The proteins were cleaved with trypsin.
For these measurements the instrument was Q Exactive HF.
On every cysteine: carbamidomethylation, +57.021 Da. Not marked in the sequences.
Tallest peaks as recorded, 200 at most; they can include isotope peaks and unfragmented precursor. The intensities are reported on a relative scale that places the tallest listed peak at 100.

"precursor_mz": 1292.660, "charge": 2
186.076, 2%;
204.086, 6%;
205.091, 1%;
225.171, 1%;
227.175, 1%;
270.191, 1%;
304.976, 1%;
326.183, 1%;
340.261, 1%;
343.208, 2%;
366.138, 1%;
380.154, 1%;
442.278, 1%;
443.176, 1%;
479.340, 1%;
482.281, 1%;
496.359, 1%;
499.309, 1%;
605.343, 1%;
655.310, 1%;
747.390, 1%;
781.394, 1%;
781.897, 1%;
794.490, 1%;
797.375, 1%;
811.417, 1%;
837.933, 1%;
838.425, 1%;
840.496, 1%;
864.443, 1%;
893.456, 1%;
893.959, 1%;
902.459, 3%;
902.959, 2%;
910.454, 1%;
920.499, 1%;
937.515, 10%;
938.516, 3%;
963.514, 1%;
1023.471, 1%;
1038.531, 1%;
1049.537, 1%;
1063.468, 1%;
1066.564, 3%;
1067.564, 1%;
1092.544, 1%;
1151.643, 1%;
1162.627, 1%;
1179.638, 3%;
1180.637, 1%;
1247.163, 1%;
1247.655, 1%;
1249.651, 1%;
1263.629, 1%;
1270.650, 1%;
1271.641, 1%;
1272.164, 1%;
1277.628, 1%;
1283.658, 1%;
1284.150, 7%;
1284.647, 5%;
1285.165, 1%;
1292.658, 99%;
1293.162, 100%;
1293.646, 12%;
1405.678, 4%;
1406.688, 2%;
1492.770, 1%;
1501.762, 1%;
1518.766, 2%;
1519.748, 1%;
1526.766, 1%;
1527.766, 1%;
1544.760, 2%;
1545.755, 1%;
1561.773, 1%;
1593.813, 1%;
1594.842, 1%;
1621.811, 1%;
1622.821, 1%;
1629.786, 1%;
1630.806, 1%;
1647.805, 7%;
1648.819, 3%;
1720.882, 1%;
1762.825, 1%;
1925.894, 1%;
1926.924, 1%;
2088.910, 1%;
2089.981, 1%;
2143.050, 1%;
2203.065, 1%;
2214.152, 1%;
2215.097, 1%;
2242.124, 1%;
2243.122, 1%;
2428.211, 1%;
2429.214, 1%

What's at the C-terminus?
R, arginine.

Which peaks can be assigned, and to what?
- 343.208: y3 +PAR
- 442.278: y4 +V
- 605.343: y5 +Y
- 864.443: y7 +CV
- 963.514: y8 +V
- 1092.544: y9 +E
- 1405.678: y12 +PSE
- 1518.766: y13 +I
- 1647.805: y14 +E
- 1762.825: y15 +D
- 1925.894: y16 +Y
- 2428.211: y20
- 270.191: b2 +RL
- 496.359: b4 +IL
- 937.515: b7 +YYD
- 1066.564: b8 +E
- 1179.638: b9 +I
- 1492.770: b12 +PSE
- 1621.811: b13 +E
- 811.417: b13++
- 1720.882: b14 +V
- 2143.050: b17 +CVY
- 2242.124: b18 +V
- 326.183: y3-NH3
- 1501.762: y13-NH3
- 1629.786: y14-H2O
- 479.340: b4-NH3
- 920.499: b7-NH3
- 1049.537: b8-NH3
- 1162.627: b9-NH3
- 1151.643: a9
- 1593.813: a13
- 1283.658: precursor-H2O++
- 1284.150: precursor-NH3++
- 1292.658: precursor++
- 227.175: internal LI
- 340.261: internal LIL
- 443.176: internal PSEE
- 938.516: b7 13C
- 1067.564: b8 13C
- 1180.637: b9 13C
- 1284.647: precursor-NH3++ 13C
- 1293.162: precursor++ 13C
- 1406.688: y12 13C
- 1622.821: b13 13C
- 1648.819: y14 13C
- 2243.122: b18 13C
- 2429.214: y20 13C

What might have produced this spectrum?
RLILYYDEIPSEEVCVYVPAR
Chance of being right: 0.99

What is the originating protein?
Alpha-macroglobulin receptor-binding domain-containing protein (DPMN_108714, A0A9D4K9B6), residues 250 to 270.